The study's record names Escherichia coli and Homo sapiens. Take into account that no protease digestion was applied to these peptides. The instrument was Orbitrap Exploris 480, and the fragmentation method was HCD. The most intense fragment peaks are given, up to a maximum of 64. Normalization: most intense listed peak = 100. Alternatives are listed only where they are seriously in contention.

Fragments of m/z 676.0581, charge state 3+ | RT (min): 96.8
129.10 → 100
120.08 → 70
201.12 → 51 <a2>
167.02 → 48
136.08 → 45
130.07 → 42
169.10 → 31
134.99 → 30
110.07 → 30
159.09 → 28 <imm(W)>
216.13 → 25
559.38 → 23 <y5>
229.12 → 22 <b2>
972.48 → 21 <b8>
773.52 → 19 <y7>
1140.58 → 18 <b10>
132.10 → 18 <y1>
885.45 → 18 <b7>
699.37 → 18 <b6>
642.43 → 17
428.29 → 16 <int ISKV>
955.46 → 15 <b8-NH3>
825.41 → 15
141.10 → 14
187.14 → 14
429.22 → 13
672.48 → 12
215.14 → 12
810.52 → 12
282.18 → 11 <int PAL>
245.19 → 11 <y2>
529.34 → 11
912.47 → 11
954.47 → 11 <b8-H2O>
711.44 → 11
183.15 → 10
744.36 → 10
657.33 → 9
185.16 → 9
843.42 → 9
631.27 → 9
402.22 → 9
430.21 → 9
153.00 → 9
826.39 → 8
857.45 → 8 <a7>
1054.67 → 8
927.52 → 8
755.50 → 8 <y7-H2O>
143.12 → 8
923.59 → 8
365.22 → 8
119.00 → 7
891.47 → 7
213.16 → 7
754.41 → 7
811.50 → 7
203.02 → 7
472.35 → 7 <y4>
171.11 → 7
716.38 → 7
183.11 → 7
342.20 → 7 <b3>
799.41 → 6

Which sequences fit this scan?
DILKDNWSPALTISKVLL (99%)